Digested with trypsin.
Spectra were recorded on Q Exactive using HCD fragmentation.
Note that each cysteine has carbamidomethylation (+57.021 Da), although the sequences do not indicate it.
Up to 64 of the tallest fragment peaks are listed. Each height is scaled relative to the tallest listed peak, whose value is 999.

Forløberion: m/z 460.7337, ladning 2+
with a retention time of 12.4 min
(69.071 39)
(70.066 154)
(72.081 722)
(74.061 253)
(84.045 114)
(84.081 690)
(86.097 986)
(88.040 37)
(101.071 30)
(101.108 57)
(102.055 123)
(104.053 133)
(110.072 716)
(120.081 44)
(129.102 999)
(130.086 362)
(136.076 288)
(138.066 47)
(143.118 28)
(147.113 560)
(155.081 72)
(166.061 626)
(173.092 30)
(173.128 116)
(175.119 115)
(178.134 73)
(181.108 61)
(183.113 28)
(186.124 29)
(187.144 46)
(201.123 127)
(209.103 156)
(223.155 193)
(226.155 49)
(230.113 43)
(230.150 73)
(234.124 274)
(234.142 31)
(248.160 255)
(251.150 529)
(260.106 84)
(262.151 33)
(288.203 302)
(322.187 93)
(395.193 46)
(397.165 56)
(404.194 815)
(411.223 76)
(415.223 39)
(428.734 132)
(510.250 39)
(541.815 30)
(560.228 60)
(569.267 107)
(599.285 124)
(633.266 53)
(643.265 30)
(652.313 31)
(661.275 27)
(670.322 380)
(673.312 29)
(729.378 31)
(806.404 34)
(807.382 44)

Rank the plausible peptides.
1) IHAGMYTK (very likely, 90%)

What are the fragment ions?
[(147.113, "y1 +K"), (248.160, "y2 +T"), (411.223, "y3 +Y"), (599.285, "y5 +GM"), (670.322, "y6 +A"), (807.382, "y7 +H"), (404.194, "y7 2+"), (251.150, "b2 +IH"), (322.187, "b3 +A"), (510.250, "b5 +GM"), (673.312, "b6 +Y"), (129.102, "y1-H2O"), (130.086, "y1-NH3"), (230.150, "y2-H2O"), (652.313, "y6-H2O"), (395.193, "y7-H2O 2+"), (223.155, "a2"), (181.108, "int(HA-CO)"), (209.103, "int(HA)"), (260.106, "int(AGM)"), (397.165, "int(HAGM)"), (74.061, "immonium T"), (84.081, "immonium K-NH3"), (86.097, "immonium L/I"), (101.108, "immonium K"), (104.053, "immonium M"), (110.072, "immonium H"), (136.076, "immonium Y")]

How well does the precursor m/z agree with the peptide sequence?
The mass error is -6.2 ppm, as the calculated m/z is 460.7366.